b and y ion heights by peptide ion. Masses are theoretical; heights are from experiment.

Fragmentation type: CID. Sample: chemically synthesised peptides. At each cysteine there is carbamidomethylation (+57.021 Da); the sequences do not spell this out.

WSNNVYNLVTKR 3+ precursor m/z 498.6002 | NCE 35
175.12 [5] y(1)
252.17 [3] y(4) 2+
274.12 [5] b(2)
303.21 [2] y(2)
308.71 [4] y(5) 2+
365.73 [12] y(6) 2+
388.16 [2] b(3)
404.26 [15] y(3)
447.26 [100] y(7) 2+
503.33 [16] y(4)
553.82 [18] y(9) 2+
601.27 [6] b(5)
610.84 [63] y(10) 2+
616.41 [16] y(5)
654.36 [67] y(11) 2+
660.34 [5] b(11) 2+
730.46 [10] y(6)
878.38 [2] b(7)
893.52 [3] y(7)

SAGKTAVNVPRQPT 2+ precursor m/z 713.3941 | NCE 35
217.12 [2] y(2)
344.19 [5] b(4)
445.24 [8] b(5)
455.76 [3] y(8) 2+
501.28 [6] y(4)
516.28 [8] b(6)
541.80 [4] y(10) 2+
598.33 [100] y(5)
605.34 [18] b(12) 2+
605.85 [15] y(11) 2+
615.35 [22] b(7)
634.36 [16] y(12) 2+
653.86 [23] b(13) 2+
669.88 [11] y(13) 2+
697.40 [17] y(6)
729.39 [4] b(8)
811.44 [51] y(7)
828.46 [37] b(9)
910.51 [24] y(8)
925.51 [2] b(10)
981.55 [30] y(9)
1081.61 [7] b(11)
1082.60 [40] y(10)
1209.67 [8] b(12)
1210.69 [4] y(11)

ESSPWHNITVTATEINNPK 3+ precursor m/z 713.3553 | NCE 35
244.17 [11] y(2)
358.21 [14] y(3)
408.22 [6] y(7) 2+
443.74 [6] y(8) 2+
472.25 [31] y(4)
494.26 [11] y(9) 2+
526.74 [11] b(9) 2+
543.79 [6] y(10) 2+
576.28 [14] b(10) 2+
585.34 [100] y(5)
587.25 [6] b(5)
594.32 [6] y(11) 2+
626.80 [34] b(11) 2+
650.86 [3] y(12) 2+
662.32 [29] b(12) 2+
777.37 [51] b(14) 2+
815.43 [97] y(7)
833.91 [31] b(15) 2+
869.45 [14] y(15) 2+
886.46 [23] y(8)
890.93 [34] b(16) 2+
947.95 [60] b(17) 2+
951.43 [6] b(8)
987.51 [23] y(9)
1052.48 [11] b(9)
1086.58 [3] y(10)
1151.55 [17] b(10)
1252.60 [6] b(11)

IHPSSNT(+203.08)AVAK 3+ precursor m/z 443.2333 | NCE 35
126.08 [49] b(2) 2+
147.11 [2] y(1)
218.15 [11] y(2)
251.15 [100] b(2)
317.22 [7] y(3)
318.66 [4] b(6) 2+
348.20 [2] b(3)
388.26 [7] y(4)
403.72 [2] y(6) 2+
435.24 [1] b(4)
470.72 [4] b(7) 2+
490.75 [2] y(8) 2+
506.24 [5] b(8) 2+
522.27 [11] b(5)
539.27 [22] y(9) 2+
555.77 [21] b(9) 2+
591.29 [8] b(10) 2+
607.80 [1] y(10) 2+
636.31 [3] b(6)
692.38 [3] y(5)

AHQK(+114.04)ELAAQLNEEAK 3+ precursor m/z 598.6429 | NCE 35
209.10 [20] b(2)
218.15 [10] y(2)
290.15 [1] b(4) 2+
337.16 [11] b(3)
347.19 [7] y(3)
352.18 [1] y(6) 2+
354.67 [10] b(5) 2+
411.22 [31] b(6) 2+
416.21 [12] y(7) 2+
446.74 [53] b(7) 2+
451.73 [27] y(8) 2+
476.24 [12] y(4)
482.25 [92] b(8) 2+
487.25 [12] y(9) 2+
543.79 [10] y(10) 2+
546.28 [59] b(9) 2+
579.30 [11] b(4)
590.28 [61] y(5)
602.83 [3] b(10) 2+
659.85 [8] b(11) 2+
703.36 [100] y(6)
708.34 [17] b(5)
724.37 [10] b(12) 2+
729.38 [10] y(12) 2+
788.89 [23] b(13) 2+
793.41 [49] y(13) 2+
821.43 [20] b(6)
824.41 [11] b(14) 2+
831.42 [63] y(7)
892.46 [28] b(7)
902.46 [60] y(8)
963.50 [12] b(8)
973.49 [21] y(9)
1086.58 [3] y(10)
1091.56 [2] b(9)

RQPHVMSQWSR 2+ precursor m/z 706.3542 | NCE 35
262.15 [5] y(2)
285.17 [14] b(2)
309.68 [5] b(5) 2+
397.68 [2] y(6) 2+
418.71 [7] b(7) 2+
447.22 [5] y(7) 2+
448.23 [7] y(3)
482.74 [9] b(8) 2+
515.75 [16] y(8) 2+
519.28 [19] b(4)
564.27 [23] y(9) 2+
575.78 [21] b(9) 2+
576.29 [23] y(4)
618.35 [28] b(5)
619.30 [53] b(10) 2+
628.30 [14] y(10) 2+
663.32 [35] y(5)
749.39 [26] b(6)
794.36 [30] y(6)
836.42 [16] b(7)
893.43 [16] y(7)
964.48 [21] b(8)
1030.49 [12] y(8)
1127.54 [100] y(9)
1150.56 [14] b(9)
1237.59 [33] b(10)
1255.60 [58] y(10)

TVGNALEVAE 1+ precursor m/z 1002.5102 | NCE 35
443.22 [3] b(5)
556.31 [8] b(6)
560.29 [9] y(5)
631.33 [8] y(6)
685.35 [25] b(7)
745.37 [2] y(7)
784.42 [100] b(8)
802.39 [34] y(8)
855.46 [65] b(9)

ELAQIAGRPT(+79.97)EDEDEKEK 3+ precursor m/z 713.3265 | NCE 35
243.13 [2] b(2)
314.17 [3] b(3)
389.18 [1] y(6) 2+
404.25 [1] y(3)
442.23 [4] b(4)
446.70 [1] y(7) 2+
511.22 [3] y(8) 2+
533.29 [4] y(4)
555.31 [5] b(5)
601.73 [6] y(9) 2+
623.79 [1] b(11) 2+
626.35 [4] b(6)
648.32 [2] y(5)
650.25 [7] y(10) 2+
681.31 [29] b(12) 2+
683.37 [2] b(7)
728.30 [5] y(11) 2+
756.81 [53] y(12) 2+
777.36 [2] y(6)
792.33 [100] y(13) 2+
839.47 [4] b(8)
848.87 [57] y(14) 2+
892.39 [2] y(7)
912.90 [14] y(15) 2+
948.42 [20] y(16) 2+
996.43 [2] b(17) 2+
1021.43 [2] y(8)
1299.50 [1] y(10)